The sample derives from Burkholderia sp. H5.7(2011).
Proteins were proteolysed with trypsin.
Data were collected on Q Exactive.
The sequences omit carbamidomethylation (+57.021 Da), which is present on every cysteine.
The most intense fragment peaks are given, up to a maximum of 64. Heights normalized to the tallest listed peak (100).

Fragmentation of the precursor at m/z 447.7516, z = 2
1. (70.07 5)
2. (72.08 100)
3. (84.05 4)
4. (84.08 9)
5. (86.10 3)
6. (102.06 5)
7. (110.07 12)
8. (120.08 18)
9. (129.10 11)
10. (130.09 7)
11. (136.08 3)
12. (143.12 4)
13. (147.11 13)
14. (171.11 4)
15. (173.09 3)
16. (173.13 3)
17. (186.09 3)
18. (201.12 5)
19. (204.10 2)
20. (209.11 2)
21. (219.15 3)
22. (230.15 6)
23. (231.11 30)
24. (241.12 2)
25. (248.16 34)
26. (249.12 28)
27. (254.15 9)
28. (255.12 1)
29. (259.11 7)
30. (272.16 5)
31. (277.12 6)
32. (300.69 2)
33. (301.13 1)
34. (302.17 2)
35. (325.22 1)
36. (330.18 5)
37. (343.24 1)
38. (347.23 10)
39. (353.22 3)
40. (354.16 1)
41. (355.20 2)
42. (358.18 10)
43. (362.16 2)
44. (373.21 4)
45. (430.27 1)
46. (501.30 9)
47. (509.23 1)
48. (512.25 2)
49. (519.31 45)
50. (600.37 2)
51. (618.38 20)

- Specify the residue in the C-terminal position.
  Lysine (K)

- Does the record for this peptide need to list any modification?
  No modifications to list.

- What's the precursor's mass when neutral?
  Taking the proton mass 1.00728 off the m/z and then multiplying by 2 gives 893.489 Da.

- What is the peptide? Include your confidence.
  1. EFVATVTK (confidence 99%)

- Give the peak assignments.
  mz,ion
147.11,y1
248.16,y2
347.23,y3
519.31,y5
618.38,y6
277.12,b2
129.10,y1-H2O
130.09,y1-NH3
230.15,y2-H2O
430.27,y4-H2O
501.30,y5-H2O
600.37,y6-H2O
300.69,y6-H2O^2
259.11,b2-H2O
358.18,b3-H2O
102.06,a1
249.12,a2
143.12,internal VA-CO
171.11,internal VA
173.09,internal AT
173.13,internal TV-CO
201.12,internal TV
254.15,internal VAT-H2O
272.16,internal VAT
302.17,internal TVT
373.21,internal ATVT
72.08,imm. V
84.05,imm. E-H2O
84.08,imm. K-NH3
120.08,imm. F